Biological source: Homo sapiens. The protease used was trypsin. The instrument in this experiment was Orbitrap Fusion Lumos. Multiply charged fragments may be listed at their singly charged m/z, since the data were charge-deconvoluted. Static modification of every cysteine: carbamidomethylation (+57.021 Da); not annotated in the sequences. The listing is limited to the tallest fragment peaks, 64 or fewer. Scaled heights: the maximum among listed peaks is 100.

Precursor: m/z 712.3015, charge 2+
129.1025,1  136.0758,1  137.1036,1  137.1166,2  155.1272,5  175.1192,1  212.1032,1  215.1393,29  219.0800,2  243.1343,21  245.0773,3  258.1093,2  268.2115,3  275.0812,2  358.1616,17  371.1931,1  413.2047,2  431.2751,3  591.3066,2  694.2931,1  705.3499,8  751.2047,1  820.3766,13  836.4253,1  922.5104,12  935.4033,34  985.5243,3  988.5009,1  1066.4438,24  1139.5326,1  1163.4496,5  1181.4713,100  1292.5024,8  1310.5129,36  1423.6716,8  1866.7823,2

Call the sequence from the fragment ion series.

Taking the precursor at m/z 712.3015 with its charge of 2+, we get a neutral mass of 1422.588 Da.

y fragments, read from the C-terminus, starting with one water and one proton (19.018):
y1 155.1272: +136.1094 = K(+8.01)
y2 268.2115: +113.0843 = L/I
y3 431.2751: +163.0636 = Y
y4 591.3066: +160.0315 = C(+57.02)
y5 705.3499: +114.0433 = N
y6 820.3766: +115.0267 = D
y7 935.4033: +115.0267 = D
y8 1066.4438: +131.0405 = M
y9 1181.4713: +115.0275 = D
y10 1310.5129: +129.0416 = E
Last y ion to whole peptide (MH+): 113.08 = L/I

b series, reading in from the N-terminus, initial value a proton (1.007):
b2 243.1343: +242.1270 = perhaps E + L/I, or K + N (order unknown)
b3 358.1616: +115.0273 = D

The spectrum matches IEDMDDNCYLK[+8.0142], whose calculated mass is 1422.589 Da. Caveat: nothing in these steps tells L from I.

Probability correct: 0.99
Identified fragments:
y9	1181.4713
y10	1310.5129
y7	935.4033
a2	215.1393
y8	1066.4438
b2	243.1343
b3	358.1616
y6	820.3766
y5	705.3499
y10-H2O	1292.5024
y1	155.1272
y3	431.2751
ED internal	245.0773
y2	268.2115
y4	591.3066
y1-H2O	137.1166
NC internal	275.0812
immonium Y	136.0758